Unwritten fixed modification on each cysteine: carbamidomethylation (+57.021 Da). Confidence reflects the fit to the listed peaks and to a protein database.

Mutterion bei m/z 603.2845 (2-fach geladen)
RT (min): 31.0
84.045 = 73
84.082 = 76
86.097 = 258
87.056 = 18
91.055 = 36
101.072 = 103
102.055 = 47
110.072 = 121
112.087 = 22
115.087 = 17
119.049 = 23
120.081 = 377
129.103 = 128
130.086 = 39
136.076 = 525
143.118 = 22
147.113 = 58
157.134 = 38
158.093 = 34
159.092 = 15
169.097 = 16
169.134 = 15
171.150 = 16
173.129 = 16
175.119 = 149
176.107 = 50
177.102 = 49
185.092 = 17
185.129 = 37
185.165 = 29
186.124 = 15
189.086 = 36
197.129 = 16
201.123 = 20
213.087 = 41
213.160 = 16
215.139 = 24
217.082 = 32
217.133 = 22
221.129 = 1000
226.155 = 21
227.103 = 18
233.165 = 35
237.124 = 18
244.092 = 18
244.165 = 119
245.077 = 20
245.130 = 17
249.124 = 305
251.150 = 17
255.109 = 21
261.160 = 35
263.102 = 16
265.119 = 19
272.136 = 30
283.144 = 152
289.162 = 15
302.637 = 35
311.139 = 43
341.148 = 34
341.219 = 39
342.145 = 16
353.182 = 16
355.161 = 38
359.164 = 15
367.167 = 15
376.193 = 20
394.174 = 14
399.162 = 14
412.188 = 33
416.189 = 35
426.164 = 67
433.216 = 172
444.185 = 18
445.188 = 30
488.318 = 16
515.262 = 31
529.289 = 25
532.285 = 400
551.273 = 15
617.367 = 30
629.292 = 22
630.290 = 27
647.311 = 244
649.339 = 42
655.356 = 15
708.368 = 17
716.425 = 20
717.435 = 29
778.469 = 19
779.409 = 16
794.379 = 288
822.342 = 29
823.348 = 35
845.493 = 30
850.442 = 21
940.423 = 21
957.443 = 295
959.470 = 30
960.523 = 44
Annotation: {"175.119": "y1 +R", "289.162": "y2 +N", "376.193": "y3 +S", "433.216": "y4 +G", "532.285": "y5 +V", "647.311": "y6 +D", "794.379": "y7 +F", "957.443": "y8 +Y", "249.124": "b2 +TF", "412.188": "b3 +Y", "158.093": "y1-NH3", "272.136": "y2-NH3", "359.164": "y3-NH3", "416.189": "y4-NH3", "515.262": "y5-NH3", "630.290": "y6-NH3", "940.423": "y8-NH3", "394.174": "b3-H2O", "221.129": "a2", "263.102": "internal-FD", "283.144": "internal-FY-CO", "311.139": "internal-FY", "426.164": "internal-YFD", "87.056": "imm N", "112.087": "imm R-NH3", "120.081": "imm F", "136.076": "imm Y"}
Hits:
- TFYFDVGSNR - 99%
Modified residues: none
Calculated monoisotopic mass: 1204.5513 Da
Error: +2.6 ppm
Explained intensity: 63%
Bonds covered: 8 of 9
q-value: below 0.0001
Source protein: PUR alpha protein (EmuJ_000780600, A0A068YD29)
Residues: 179-188
Measured neutral mass: 1204.554 Da

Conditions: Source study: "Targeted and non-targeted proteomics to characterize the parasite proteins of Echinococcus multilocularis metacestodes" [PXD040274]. Sample from Echinococcus multilocularis. Conditions of this sample: material: metacestode vesicle tissue; method: nanoLC C18, Q Exactive, data-dependent label-free. enzyme=trypsin. MS/MS fragmentation: HCD.